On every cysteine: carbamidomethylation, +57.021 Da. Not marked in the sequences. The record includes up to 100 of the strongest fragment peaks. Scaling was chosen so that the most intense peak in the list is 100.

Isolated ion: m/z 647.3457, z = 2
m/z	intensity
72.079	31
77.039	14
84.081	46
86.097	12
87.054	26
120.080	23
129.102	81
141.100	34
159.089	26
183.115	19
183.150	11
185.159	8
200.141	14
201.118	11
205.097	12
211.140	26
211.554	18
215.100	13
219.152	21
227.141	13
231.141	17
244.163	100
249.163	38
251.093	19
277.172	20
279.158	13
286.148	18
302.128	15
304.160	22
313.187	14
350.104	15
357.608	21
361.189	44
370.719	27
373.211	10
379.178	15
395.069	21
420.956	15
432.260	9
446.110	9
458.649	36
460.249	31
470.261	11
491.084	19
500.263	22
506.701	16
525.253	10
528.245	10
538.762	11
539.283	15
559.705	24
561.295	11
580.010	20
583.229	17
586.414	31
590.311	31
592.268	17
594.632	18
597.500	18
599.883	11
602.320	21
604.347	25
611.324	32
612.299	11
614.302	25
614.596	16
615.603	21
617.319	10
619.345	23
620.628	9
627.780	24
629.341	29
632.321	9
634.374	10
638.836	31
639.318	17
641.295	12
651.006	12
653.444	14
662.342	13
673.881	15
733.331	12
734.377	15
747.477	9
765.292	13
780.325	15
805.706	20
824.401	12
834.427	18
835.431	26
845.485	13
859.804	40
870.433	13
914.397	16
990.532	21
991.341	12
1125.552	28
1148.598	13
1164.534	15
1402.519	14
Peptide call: K[+27.9949]FGVTEFVNPK
Probability correct: 70%
Could also be: [+27.9949]-KFGVTEFVNPK (prob. 15%)
The fragments leave the site open.
Precursor neutral mass: 1292.677 Da
Explained peaks (best match): 244.163: y2 | 604.347: y5 | 834.427: y7 | 990.532: y9 | 304.160: b2 | 361.189: b3 | 460.249: b4 | 561.295: b5 | 227.141: y2-NH3 | 286.148: b2-H2O | 129.102: a1 | 638.836: parent-NH3++ | 72.079: imm(V) | 84.081: imm(K-NH3) | 87.054: imm(N) | 120.080: imm(F)

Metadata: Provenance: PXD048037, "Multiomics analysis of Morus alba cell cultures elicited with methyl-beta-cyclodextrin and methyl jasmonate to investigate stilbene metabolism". The sample was obtained from Morus alba. Recorded for this sample: material: suspension culture cells; extract: total protein, phenol extraction, tryptic digest; time: 24 h. Proteins were digested with trypsin. Instrument: 6550 iFunnel Q-TOF LC/MS (fragmentation by CID).